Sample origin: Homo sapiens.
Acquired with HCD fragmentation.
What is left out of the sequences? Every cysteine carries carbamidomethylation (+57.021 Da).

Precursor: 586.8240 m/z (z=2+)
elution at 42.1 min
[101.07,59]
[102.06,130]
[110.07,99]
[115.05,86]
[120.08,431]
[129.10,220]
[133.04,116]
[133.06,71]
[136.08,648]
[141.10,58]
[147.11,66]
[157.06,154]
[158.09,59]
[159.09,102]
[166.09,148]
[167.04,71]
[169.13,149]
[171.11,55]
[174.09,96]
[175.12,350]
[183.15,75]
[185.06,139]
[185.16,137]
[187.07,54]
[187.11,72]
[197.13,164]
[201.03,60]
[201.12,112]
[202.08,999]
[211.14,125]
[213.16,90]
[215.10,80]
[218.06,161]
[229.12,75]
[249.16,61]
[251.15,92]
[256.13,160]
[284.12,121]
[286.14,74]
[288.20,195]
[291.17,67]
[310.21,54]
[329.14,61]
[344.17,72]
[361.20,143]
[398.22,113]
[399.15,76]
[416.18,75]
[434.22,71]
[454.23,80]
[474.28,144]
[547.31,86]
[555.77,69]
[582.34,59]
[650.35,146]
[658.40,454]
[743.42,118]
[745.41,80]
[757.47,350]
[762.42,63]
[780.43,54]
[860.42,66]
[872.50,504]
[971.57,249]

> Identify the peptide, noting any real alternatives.
SNVDVALLWR - 0.99

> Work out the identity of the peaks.
y1-NH3 (158.09), imm. W (159.09), internal VA (171.11), a2 (174.09), y1 (175.12), b2-NH3 (185.06), internal VD-CO (187.11), b2 (202.08), internal VD (215.10), b3-NH3 (284.12), internal DVA (286.14), internal NVD (329.14), y2-NH3 (344.17), y2 (361.20), b4-NH3 (399.15), b4 (416.18), y3 (474.28), y5 (658.40), y6 (757.47), y7 (872.50), y8 (971.57)

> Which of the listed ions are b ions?
b2 and b4.

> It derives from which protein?
Microsomal triglyceride transfer protein large subunit (MTTP, P55157), residues 61 to 70.

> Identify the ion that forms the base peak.
The annotation at m/z 202.08 is b2, which stands for the first 2 residues (SN), charge 1+.